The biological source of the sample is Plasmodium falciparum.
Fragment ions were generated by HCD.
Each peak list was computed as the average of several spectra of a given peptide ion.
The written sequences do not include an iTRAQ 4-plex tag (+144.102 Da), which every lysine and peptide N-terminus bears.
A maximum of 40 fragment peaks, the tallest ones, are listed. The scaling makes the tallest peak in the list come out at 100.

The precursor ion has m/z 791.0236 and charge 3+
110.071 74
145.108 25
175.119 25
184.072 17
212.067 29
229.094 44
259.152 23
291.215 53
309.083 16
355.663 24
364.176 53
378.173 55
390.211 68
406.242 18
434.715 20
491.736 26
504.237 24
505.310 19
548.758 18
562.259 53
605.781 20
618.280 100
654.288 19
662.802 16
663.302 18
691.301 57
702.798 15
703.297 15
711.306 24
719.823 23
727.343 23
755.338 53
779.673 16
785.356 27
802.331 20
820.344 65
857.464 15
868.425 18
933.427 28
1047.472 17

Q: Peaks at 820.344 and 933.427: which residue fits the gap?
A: Measured gap 113.083 versus residue mass 113.084: a match to leucine or isoleucine (L/I).

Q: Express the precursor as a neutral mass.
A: Computed: 2370.049 Da. Method: (m/z − 1.00728) × 3.

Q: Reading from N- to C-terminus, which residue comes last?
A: R = arginine.

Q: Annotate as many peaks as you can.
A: 175.119 (y1); 390.211 (y3); 562.259 (y5); 691.301 (y6); 820.344 (y7); 933.427 (y8); 1047.472 (y9); 259.152 (b1); 504.237 (b3); 618.280 (b4); 755.338 (b5); 378.173 (b5++); 868.425 (b6); 434.715 (b6++); 491.736 (b7++); 548.758 (b8++); 605.781 (b9++); 662.802 (b10++); 719.823 (b11++); 802.331 (y7-H2O); 654.288 (b10-NH3++); 711.306 (b11-NH3++); 727.343 (a5); 785.356 (p-NH3+++); 229.094 (NN internal); 110.071 (immonium H); 145.108 (whole tag); 663.302 (b10++ isotope)

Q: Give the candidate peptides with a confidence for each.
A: NMNNHLNNNNNLEEGDTNR
Chance of being right: 0.99

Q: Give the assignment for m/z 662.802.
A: The peak at m/z 662.802 belongs to b10++, i.e. the first 10 residues (NMNNHLNNNN), charge 2+.

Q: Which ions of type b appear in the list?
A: b1, b3, b4, b5, b6, b7, b8, b9, b10 and b11.

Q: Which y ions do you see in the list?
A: y1, y3, y5, y6, y7, y8 and y9.